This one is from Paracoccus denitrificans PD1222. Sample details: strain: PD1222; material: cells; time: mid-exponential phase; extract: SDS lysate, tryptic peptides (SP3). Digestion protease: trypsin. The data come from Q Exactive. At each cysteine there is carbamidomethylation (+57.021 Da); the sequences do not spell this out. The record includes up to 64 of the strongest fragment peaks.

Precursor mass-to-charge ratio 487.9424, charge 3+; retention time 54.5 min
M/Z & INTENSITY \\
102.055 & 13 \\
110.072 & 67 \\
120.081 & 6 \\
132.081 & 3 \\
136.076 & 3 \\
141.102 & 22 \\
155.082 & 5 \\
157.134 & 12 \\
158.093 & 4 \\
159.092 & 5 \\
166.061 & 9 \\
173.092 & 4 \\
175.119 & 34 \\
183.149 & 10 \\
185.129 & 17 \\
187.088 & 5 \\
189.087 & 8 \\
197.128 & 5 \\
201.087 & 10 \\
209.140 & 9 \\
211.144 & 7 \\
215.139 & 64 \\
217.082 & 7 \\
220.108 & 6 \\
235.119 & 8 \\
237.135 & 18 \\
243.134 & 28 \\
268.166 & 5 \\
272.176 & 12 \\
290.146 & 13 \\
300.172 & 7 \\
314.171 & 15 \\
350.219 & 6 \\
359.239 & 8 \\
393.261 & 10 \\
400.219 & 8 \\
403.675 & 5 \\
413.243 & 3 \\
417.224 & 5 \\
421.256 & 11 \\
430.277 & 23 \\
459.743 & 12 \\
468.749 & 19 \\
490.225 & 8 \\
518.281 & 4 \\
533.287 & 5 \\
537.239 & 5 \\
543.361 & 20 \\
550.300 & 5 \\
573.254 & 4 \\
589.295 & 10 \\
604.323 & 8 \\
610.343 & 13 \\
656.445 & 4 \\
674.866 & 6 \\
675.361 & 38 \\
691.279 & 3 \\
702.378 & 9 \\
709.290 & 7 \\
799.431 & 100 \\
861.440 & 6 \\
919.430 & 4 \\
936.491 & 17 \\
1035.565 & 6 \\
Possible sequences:
1) LEAIVHPLVAEDR	99%
Modified residues: none
Chemical formula: C65H108N18O20
Error: +4.5 ppm
Matched intensity: 68%
Backbone bonds with an ion: 11 of 12
Protein: Dephospho-CoA kinase (coaE, A1B5V4)
Protein positions: 82-94
Species: Paracoccus denitrificans
Measured neutral mass: 1460.805 Da
Order not shown by the fragments: A10-E11
What each peak is:
- y7, 799.431
- imm(H), 110.072
- a2, 215.139
- y1, 175.119
- b2, 243.134
- y8 2+, 468.749
- int VH, 237.135
- y8, 936.491
- int AI, 185.129
- b3, 314.171
- imm(E), 102.055
- y2, 290.146
- y11 2+, 610.343
- y8-H2O 2+, 459.743
- int AI-CO, 157.134
- int AIVH, 421.256
- y5, 589.295
- int PL-CO, 183.149
- int EA, 201.087
- int VH-CO, 209.140
- y6, 702.378
- int HP, 235.119
- y4, 490.225
- y7 2+, 400.219
- int PL, 211.144
- y9, 1035.565
- int IVH, 350.219
- y12 2+, 674.866
- y1-NH3, 158.093
- y9 2+, 518.281
- int EA-CO, 173.092
- int EAIV, 413.243